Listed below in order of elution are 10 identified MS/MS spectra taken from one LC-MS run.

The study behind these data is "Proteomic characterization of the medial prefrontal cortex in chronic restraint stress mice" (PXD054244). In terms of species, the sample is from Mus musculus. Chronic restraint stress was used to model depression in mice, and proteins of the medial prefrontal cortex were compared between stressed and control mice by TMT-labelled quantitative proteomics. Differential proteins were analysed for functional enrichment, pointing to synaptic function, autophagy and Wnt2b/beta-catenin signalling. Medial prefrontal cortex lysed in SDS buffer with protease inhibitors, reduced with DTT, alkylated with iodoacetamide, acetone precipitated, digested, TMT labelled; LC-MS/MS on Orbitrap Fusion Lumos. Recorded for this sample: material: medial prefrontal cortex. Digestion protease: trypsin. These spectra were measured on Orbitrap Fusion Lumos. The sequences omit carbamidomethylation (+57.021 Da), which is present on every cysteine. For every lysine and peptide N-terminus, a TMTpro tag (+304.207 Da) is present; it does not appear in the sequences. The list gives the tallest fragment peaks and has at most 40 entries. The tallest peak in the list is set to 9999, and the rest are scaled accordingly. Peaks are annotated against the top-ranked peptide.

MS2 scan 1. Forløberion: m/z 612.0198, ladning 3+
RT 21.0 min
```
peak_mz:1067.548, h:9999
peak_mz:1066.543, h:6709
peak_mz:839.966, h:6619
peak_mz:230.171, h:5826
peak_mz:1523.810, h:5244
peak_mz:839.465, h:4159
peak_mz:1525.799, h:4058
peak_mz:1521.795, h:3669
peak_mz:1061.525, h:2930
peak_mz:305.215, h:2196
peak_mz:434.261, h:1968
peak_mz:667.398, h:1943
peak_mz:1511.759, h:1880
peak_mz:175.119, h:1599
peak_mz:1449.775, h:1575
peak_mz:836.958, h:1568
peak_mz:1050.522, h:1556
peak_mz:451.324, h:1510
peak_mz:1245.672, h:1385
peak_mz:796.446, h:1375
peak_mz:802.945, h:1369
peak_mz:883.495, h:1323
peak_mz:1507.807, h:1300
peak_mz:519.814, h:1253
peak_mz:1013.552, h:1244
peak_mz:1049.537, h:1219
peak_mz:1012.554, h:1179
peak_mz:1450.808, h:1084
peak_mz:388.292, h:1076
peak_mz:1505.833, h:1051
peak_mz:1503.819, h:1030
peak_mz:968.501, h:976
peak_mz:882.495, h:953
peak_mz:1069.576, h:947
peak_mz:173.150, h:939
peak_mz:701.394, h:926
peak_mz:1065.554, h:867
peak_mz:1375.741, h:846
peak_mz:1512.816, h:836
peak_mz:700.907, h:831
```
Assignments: {"451.324": "y1", "667.398": "y3", "796.446": "y4", "968.501": "y6", "700.907": "y7^2", "434.261": "b1", "519.814": "b4^2", "305.215": "intact tag"}
Proposed peptide: EKGDESEK
Est. probability: 0.90
Modified residues: only the fixed ones | Calculated monoisotopic mass: 1833.0301 Da | Protein match: Arf-GAP with coiled-coil, ANK repeat and PH domain-containing protein 2 (Acap2, Q6ZQK5) | Taxon: Mus musculus

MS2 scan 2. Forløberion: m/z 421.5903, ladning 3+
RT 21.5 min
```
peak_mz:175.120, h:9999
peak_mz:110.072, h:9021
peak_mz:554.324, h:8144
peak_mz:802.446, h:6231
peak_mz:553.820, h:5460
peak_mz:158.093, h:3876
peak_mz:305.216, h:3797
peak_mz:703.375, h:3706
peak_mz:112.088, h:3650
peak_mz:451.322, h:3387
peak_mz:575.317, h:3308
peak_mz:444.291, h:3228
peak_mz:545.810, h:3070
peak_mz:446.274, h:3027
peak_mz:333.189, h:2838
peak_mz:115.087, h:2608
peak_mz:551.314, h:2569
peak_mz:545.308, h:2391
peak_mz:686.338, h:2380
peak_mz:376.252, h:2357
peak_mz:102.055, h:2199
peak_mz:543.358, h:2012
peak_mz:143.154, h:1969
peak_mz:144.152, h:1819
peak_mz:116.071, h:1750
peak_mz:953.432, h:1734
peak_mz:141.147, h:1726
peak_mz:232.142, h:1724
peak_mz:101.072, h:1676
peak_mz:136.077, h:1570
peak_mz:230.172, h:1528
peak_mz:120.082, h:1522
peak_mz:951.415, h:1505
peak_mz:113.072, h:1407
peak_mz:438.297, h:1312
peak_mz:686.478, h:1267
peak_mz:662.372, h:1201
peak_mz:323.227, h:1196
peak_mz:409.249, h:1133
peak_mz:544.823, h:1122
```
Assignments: {"175.120": "y1", "232.142": "y2", "333.189": "y3", "446.274": "y4", "575.317": "y5", "703.375": "y6", "802.446": "y7", "409.249": "b4^2", "544.823": "b7^2", "158.093": "y1-17", "543.358": "b2-17", "101.072": "immonium Q", "102.055": "immonium E", "112.088": "immonium R-17", "305.216": "intact tag"}
Proposed peptide: RVQELTGR
Est. probability: 0.99
Modified residues: only the fixed ones | Calculated monoisotopic mass: 1261.7427 Da | Protein match: UDP-glucose 4-epimerase (Gale, Q8R059) | Taxon: Mus musculus

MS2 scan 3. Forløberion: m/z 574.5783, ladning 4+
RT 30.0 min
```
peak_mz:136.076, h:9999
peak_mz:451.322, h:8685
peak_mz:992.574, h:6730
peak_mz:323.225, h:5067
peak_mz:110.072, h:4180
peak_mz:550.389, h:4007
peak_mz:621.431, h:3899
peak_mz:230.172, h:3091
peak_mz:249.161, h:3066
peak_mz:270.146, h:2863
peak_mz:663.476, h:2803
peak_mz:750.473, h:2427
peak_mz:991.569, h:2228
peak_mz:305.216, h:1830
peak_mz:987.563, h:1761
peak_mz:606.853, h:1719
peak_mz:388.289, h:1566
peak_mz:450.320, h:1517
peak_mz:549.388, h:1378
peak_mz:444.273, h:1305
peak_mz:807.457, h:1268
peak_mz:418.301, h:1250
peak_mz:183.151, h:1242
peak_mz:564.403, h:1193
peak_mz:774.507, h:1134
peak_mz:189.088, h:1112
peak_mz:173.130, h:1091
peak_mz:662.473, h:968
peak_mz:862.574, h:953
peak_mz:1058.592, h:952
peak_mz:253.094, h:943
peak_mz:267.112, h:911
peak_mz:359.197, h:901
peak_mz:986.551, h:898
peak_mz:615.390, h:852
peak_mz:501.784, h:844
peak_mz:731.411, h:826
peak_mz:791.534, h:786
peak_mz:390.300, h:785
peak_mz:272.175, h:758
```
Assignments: {"451.322": "y1", "564.403": "y2", "621.431": "y3", "750.473": "y4", "444.273": "y5^2", "501.784": "y6^2", "606.853": "y8^2", "418.301": "b1", "253.094": "internal DH", "267.112": "internal HE", "110.072": "immonium H", "136.076": "immonium Y", "305.216": "intact tag"}
Proposed peptide: IYSLSSQPIDHEGIK
Est. probability: 0.99
Modified residues: only the fixed ones | Calculated monoisotopic mass: 2294.2767 Da | Protein match: Phosphofurin acidic cluster sorting protein 1 (Pacs1, Q8K212) | Taxon: Mus musculus

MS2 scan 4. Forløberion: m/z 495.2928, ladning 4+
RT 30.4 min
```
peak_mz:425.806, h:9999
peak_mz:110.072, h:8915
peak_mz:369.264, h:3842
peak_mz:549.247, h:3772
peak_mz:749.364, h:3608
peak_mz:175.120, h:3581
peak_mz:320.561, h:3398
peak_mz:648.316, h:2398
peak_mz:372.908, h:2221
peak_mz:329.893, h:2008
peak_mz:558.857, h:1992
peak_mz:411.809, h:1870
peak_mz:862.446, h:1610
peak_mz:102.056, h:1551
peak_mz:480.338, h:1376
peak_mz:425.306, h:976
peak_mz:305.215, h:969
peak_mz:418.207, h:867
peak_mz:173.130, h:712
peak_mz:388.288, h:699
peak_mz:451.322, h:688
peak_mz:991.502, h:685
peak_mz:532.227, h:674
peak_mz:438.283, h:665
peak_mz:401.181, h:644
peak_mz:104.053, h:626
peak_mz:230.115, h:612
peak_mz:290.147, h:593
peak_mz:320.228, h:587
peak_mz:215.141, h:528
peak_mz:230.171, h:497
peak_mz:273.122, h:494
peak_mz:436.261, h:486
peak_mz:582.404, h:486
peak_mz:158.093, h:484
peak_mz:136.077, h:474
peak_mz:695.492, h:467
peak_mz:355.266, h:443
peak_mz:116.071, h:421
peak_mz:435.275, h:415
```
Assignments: {"175.120": "y1", "290.147": "y2", "418.207": "y3", "549.247": "y4", "648.316": "y5", "749.364": "y6", "862.446": "y7", "991.502": "y8", "369.264": "b1^2", "425.806": "b2^2", "329.893": "b3^3", "558.857": "b4^2", "372.908": "b4^3", "158.093": "y1-17", "273.122": "y2-17", "401.181": "y3-17", "532.227": "y4-17", "215.141": "internal LT", "102.056": "immonium E", "104.053": "immonium M", "110.072": "immonium H", "305.215": "intact tag"}
Proposed peptide: KLHELTVMQDR
Est. probability: 0.99
Modified residues: only the fixed ones | Calculated monoisotopic mass: 1977.1327 Da | Protein match: Kinesin-1 heavy chain (Kif5b, Q61768) | Taxon: Mus musculus

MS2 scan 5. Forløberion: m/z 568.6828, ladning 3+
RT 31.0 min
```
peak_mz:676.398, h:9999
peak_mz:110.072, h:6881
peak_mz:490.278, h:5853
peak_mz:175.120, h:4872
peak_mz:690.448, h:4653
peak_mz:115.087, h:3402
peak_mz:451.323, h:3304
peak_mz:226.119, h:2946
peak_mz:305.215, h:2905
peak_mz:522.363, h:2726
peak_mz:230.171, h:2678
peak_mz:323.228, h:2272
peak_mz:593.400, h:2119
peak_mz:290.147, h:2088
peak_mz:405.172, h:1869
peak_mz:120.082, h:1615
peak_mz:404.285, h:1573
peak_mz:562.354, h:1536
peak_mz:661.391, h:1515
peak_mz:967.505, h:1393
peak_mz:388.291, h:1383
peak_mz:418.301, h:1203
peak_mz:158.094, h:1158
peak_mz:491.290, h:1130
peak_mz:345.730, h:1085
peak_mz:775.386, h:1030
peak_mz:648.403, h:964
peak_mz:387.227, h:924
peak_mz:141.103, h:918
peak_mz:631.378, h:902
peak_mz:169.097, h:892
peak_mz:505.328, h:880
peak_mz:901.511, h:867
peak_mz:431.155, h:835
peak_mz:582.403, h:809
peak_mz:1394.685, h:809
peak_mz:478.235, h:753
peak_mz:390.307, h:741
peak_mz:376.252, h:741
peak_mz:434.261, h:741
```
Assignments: {"451.323": "y1", "522.363": "y2", "593.400": "y3", "690.448": "y4", "345.730": "y4^2", "434.261": "y10^3", "404.285": "b1", "505.328": "b2", "562.354": "b3", "676.398": "b4", "901.511": "b6", "648.403": "a4", "305.215": "intact tag"}
Proposed peptide: VTGNPQLPAAK
Est. probability: 0.99
Modified residues: only the fixed ones | Calculated monoisotopic mass: 1703.0227 Da | Protein match: Peroxisomal N(1)-acetyl-spermine/spermidine oxidase (Paox, Q8C0L6) | Taxon: Mus musculus

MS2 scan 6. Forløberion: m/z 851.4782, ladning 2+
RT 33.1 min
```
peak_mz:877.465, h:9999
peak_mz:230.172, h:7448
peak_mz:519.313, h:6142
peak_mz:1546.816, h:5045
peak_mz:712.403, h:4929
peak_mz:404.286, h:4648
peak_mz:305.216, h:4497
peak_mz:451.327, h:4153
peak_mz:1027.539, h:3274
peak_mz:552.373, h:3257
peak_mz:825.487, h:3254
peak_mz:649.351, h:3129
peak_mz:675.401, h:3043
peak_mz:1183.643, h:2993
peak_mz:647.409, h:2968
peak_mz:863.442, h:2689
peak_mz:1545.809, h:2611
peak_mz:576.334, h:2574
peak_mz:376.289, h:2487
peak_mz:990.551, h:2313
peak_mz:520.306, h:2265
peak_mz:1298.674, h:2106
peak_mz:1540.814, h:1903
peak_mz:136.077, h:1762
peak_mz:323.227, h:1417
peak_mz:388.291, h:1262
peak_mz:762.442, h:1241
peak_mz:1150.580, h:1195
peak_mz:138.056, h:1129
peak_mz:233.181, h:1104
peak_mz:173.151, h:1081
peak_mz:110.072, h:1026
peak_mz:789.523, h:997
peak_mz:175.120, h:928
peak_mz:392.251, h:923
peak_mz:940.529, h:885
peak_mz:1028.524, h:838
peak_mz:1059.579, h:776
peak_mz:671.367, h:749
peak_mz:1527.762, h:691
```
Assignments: {"451.327": "y1", "552.373": "y2", "712.403": "y3", "825.487": "y4", "940.529": "y5", "1027.539": "y6", "1183.643": "y8", "1298.674": "y9", "404.286": "b1", "519.313": "b2", "576.334": "b3", "675.401": "b4", "762.442": "b5", "877.465": "b6", "990.551": "b7", "1150.580": "b8", "376.289": "a1", "647.409": "a4", "305.216": "intact tag"}
Proposed peptide: VDGVSDICTK
Est. probability: 0.99
Modified residues: only the fixed ones | Calculated monoisotopic mass: 1700.9264 Da | Protein match: BOS complex subunit NOMO1 (Nomo1, Q6GQT9) | Taxon: Mus musculus

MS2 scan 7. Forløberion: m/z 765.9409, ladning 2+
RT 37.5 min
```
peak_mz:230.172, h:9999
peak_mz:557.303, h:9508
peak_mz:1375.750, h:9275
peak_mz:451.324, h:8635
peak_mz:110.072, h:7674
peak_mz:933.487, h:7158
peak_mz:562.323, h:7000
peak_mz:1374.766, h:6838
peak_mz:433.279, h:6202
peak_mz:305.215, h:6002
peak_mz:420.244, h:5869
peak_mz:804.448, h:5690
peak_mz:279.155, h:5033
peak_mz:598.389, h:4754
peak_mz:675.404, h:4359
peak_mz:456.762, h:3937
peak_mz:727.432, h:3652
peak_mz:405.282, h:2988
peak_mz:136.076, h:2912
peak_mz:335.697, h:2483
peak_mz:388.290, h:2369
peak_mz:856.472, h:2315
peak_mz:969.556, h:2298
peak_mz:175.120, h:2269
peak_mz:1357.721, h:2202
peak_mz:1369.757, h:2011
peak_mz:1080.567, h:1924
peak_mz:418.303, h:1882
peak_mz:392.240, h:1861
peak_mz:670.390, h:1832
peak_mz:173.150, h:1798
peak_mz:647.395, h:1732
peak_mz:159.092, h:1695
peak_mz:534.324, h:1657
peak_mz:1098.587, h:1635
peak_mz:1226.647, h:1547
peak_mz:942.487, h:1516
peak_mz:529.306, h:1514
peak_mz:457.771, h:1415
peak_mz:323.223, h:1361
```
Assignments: {"451.324": "y1", "598.389": "y2", "727.432": "y3", "856.472": "y4", "969.556": "y5", "1098.587": "y6", "433.279": "b1", "562.323": "b2", "675.404": "b3", "804.448": "b4", "933.487": "b5", "1080.567": "b6", "405.282": "a1", "534.324": "a2", "647.395": "a3", "305.215": "intact tag"}
Proposed peptide: QELEEFK
Est. probability: 0.99
Modified residues: only the fixed ones | Calculated monoisotopic mass: 1529.8587 Da | Protein match: Protein PET100 homolog, mitochondrial (Pet100, P0DJE0) | Taxon: Mus musculus

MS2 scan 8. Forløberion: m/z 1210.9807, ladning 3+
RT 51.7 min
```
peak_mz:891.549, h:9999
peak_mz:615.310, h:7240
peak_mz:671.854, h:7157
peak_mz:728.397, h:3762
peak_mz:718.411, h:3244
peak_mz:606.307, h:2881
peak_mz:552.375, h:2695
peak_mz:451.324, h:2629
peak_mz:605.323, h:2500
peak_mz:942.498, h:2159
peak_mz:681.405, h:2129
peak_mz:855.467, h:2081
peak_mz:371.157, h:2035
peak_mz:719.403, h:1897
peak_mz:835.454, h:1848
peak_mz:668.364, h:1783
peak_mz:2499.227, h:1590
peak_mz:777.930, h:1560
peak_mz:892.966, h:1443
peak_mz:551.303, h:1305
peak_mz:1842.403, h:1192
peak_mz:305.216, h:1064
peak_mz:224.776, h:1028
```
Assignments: {"451.324": "y1", "552.375": "y2", "681.405": "y3", "891.549": "y5", "605.323": "b3", "718.411": "b4", "855.467": "b5", "942.498": "b6", "615.310": "b9^2", "671.854": "b10^2", "728.397": "b11^2", "777.930": "b12^2", "835.454": "b13^2", "606.307": "b9-18^2", "371.157": "internal PASD", "305.216": "intact tag"}
Proposed peptide: NADLHSGTELIVDNSMAPASDLALPLETK
Est. probability: 0.90
Modified residues: only the fixed ones | Calculated monoisotopic mass: 3629.9108 Da | Protein match: Microtubule-associated protein 4 (Map4, P27546) | Taxon: Mus musculus

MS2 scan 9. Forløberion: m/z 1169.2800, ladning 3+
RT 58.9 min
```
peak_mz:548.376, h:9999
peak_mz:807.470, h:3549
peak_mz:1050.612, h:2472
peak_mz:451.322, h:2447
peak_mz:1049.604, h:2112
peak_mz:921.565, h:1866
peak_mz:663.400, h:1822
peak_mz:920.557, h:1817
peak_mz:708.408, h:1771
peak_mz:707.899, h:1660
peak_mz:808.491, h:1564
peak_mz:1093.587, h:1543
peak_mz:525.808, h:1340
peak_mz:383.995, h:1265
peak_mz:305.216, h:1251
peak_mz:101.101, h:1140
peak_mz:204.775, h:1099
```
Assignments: {"451.322": "y1", "548.376": "y2", "663.400": "y3", "708.408": "b4", "807.470": "b5", "920.557": "b6", "1049.604": "b7", "305.216": "intact tag", "921.565": "b6 iso1", "1050.612": "b7 iso1"}
Proposed peptide: AFQGVLELEGVEGQELFYTPEMADPK
Est. probability: 0.90
Modified residues: only the fixed ones | Calculated monoisotopic mass: 3504.7984 Da | Protein match: Agrin (Agrn, A2ASQ1) | Taxon: Mus musculus

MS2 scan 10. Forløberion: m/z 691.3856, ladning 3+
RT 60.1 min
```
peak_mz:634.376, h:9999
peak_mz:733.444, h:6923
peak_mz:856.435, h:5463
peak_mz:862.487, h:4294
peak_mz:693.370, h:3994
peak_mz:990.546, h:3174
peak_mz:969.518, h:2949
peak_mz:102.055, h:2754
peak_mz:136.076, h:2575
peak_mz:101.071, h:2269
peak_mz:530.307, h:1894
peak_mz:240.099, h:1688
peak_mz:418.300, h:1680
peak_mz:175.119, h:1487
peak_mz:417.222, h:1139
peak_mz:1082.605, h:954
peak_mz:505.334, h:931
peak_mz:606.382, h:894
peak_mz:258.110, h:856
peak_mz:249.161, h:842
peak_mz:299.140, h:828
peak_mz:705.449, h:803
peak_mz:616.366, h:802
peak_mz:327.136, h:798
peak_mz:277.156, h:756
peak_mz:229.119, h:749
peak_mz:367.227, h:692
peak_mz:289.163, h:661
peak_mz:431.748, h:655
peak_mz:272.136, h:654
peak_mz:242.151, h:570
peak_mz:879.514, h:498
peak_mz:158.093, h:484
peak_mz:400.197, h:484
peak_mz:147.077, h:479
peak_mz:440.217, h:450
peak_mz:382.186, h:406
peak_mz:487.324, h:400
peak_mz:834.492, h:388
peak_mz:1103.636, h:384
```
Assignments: {"175.119": "y1", "289.163": "y2", "417.222": "y3", "530.307": "y4", "693.370": "y5", "856.435": "y6", "969.518": "y7", "1082.605": "y8", "418.300": "b1", "505.334": "b2", "634.376": "b3", "733.444": "b4", "862.487": "b5", "990.546": "b6", "1103.636": "b7", "158.093": "y1-17", "272.136": "y2-17", "400.197": "y3-17", "487.324": "b2-18", "616.366": "b3-18", "606.382": "a3", "705.449": "a4", "834.492": "a5", "229.119": "internal EV", "240.099": "internal EQ-18", "242.151": "internal QL", "249.161": "internal LY-28", "258.110": "internal EQ", "277.156": "internal LY", "299.140": "internal YY-28", "327.136": "internal YY", "440.217": "internal LYY", "101.071": "immonium Q", "102.055": "immonium E", "136.076": "immonium Y"}
Proposed peptide: LSEVEQLLYYLQNR
Est. probability: 0.99
Modified residues: only the fixed ones | Calculated monoisotopic mass: 2071.1274 Da | Protein match: Kinesin-associated protein 3 (Kifap3, P70188) | Taxon: Mus musculus